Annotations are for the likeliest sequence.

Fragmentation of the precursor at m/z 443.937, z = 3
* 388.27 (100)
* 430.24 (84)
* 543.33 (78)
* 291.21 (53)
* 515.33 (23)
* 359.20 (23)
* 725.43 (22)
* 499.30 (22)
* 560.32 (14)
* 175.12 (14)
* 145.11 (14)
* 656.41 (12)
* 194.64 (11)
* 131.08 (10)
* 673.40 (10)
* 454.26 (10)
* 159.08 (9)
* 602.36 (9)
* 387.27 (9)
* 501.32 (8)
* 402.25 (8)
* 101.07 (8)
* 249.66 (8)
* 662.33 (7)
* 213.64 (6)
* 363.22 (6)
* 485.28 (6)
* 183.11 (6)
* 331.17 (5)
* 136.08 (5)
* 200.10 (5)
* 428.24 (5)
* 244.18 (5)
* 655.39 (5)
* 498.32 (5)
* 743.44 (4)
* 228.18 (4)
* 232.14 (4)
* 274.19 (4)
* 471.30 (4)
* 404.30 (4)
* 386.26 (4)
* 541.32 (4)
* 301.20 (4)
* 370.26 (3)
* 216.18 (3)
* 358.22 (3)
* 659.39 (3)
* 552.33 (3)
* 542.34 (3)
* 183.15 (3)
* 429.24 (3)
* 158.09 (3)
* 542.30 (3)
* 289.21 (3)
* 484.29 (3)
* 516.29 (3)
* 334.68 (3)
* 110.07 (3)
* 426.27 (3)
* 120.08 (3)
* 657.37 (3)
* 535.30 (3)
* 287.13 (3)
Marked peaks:
291.21 → y1
388.27 → y2
194.64 → y2²⁺
244.18 → b1
359.20 → b2
430.24 → b3
543.33 → b4
656.41 → b5
743.44 → b6
274.19 → y1-NH3
370.26 → y2-H2O
498.32 → y3-H2O
499.30 → y3-NH3
657.37 → y5-NH3
535.30 → y9-NH3²⁺
725.43 → b6-H2O
216.18 → a1
402.25 → a3
515.33 → a4
131.08 → internal SA-CO
159.08 → internal SA
200.10 → internal AQ
287.13 → internal SAQ
101.07 → immonium Q
145.11 → intact tag
Best candidate: [+144.1021]-VDALLSAQPK[+144.1021]
Est. probability: 99%
Modifications: an iTRAQ 4-plex tag on the N-terminus and an iTRAQ 4-plex tag on K10; Chemical formula: C54[13C]6H104N14[15N]2O17; Calculated mass: 1328.7907 Da; Backbone bonds with an ion: 8 of 9; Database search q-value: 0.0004; Taxon: Mus musculus

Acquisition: Organism(s): Mus musculus. Digested with trypsin. Tandem mass spectra were obtained on Q Exactive.